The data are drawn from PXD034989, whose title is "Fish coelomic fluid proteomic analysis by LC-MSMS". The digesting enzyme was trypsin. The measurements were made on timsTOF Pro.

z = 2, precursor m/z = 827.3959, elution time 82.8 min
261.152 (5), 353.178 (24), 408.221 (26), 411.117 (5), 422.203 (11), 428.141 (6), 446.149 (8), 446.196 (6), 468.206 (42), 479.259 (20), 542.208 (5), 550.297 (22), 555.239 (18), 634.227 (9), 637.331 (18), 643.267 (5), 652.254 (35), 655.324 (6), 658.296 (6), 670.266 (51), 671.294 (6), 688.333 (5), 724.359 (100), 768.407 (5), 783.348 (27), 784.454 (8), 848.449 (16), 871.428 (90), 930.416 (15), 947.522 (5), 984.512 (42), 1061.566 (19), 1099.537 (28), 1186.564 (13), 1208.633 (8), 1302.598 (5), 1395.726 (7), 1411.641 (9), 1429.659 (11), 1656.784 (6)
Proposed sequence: [-17.0265]-QIQDSDLFSSAAFGGK
ID confidence: 90%
Formula: C73H108N18O26
Theoretical neutral mass: 1652.7682 Da
Precursor mass error: +5.5 ppm
Backbone bonds with an ion: 12 of 15
Protein match: Serotransferrin (LOC113115492, A0A6P6R004)
Protein positions: 272-287
Observed mass: 1652.777 Da
Fragment assignments: y3+ (261.152); b3+ (353.178); y4+ (408.221); int QDSD (446.149); b4+ (468.206); y5+ (479.259); y6+ (550.297); b5+ (555.239); y7+ (637.331); b6-H2O+ (652.254); b6+ (670.266); y8+ (724.359); b7+ (783.348); y9+ (871.428); b8+ (930.416); y10+ (984.512); y11+ (1099.537); y12+ (1186.564); y14-H2O+ (1411.641); y14+ (1429.659)
Likely also present: EQWFNVNVDILM[+15.9949]K, charge 2, m/z 826.41; its peaks: y7+ (848.449); y8+ (947.522); y9+ (1061.566); y10+ (1208.633)